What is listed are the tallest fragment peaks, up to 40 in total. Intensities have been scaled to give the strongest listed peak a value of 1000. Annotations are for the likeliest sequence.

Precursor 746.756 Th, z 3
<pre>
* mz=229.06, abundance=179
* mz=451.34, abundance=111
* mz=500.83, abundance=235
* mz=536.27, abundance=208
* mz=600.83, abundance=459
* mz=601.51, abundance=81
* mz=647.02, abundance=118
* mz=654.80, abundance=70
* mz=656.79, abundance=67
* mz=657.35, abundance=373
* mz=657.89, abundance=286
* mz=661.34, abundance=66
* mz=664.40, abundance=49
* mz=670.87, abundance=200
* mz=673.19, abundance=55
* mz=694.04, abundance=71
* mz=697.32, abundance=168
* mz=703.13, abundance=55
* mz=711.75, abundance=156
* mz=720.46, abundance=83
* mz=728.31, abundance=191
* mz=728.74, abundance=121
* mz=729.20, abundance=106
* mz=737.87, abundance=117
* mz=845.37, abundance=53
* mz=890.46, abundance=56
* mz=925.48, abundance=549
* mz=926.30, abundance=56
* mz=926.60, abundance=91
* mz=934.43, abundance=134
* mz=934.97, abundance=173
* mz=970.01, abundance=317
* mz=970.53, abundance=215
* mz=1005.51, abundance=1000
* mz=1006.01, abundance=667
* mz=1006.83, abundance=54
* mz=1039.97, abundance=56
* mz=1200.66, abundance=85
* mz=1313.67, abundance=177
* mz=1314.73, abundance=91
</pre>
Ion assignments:
m/z 229.06: y2 +PL
m/z 925.48: y10
m/z 451.34: b6++
m/z 500.83: b7++ +V
m/z 536.27: b8++ +A
m/z 1200.66: b9 +E
m/z 600.83: b9++
m/z 1313.67: b10 +L
m/z 657.35: b10++
m/z 934.97: b16++
m/z 970.01: b17++ +A
m/z 1005.51: b18++ +A
m/z 926.30: y10 13C
m/z 1314.73: b10 13C
First choice: [+304.2071]-LTPLDGVAELPEGSLAAAPL
Posterior probability: 0.60
Alternatives: other, probability 0.40

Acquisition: Biological source: Streptomyces formicae. The sample: material: whole-cell biomass; medium: SFM agar; time: 5 days growth. The digestion used trypsin. Note that the data were acquired on Orbitrap Eclipse with CID fragmentation. Fragment masses are of low resolution, good to about 0.5 m/z.